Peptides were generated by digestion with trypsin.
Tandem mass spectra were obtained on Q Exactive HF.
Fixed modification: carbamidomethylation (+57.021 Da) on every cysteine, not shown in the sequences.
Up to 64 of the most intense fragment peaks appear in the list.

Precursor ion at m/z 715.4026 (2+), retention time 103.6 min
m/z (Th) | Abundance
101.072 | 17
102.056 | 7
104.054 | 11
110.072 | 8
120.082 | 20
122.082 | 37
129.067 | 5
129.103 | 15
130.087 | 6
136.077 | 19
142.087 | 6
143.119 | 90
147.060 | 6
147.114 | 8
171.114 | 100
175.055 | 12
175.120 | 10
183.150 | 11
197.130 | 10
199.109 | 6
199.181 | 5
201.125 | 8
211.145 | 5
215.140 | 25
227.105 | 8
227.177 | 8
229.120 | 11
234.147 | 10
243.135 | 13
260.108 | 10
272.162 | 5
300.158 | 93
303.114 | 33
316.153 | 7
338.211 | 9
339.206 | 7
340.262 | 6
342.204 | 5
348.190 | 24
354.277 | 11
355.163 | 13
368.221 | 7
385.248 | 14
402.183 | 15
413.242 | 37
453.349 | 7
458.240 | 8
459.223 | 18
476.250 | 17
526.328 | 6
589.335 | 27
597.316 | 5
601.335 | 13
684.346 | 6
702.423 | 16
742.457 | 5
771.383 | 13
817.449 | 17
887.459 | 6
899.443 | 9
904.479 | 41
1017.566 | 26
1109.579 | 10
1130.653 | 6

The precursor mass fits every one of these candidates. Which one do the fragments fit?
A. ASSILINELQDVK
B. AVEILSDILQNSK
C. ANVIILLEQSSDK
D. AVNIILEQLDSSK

B - AVEILSDILQNSK. Count the b and y ions that match: 1 for A, 14 for B, 1 for C and 3 for D.

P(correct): 0.99
Marked peaks: 171.114 [b2] | 300.158 [b3] | 143.119 [a2] | 904.479 [y8] | 413.242 [b4] | 589.335 [y5] | 1017.566 [y9] | 215.140 [internal EI-CO] | 348.190 [y3] | 459.223 [y4-NH3] | 817.449 [y7] | 476.250 [y4] | 101.072 [Imm-Q] | 702.423 [y6] | 129.103 [y1-H2O] | 385.248 [a4] | 243.135 [internal EI] | 229.120 [internal VE] | 234.147 [y2] | 147.114 [y1] | 458.240 [y4-H2O] | 227.177 [internal IL] | 201.125 [internal LS] | 102.056 [Imm-E] | 316.153 [internal LSD] | 1130.653 [y10] | 526.328 [b5] | 887.459 [y8-NH3] | 130.087 [y1-NH3] | 199.181 [internal IL-CO] | 342.204 [internal VEI] | 272.162 [a3]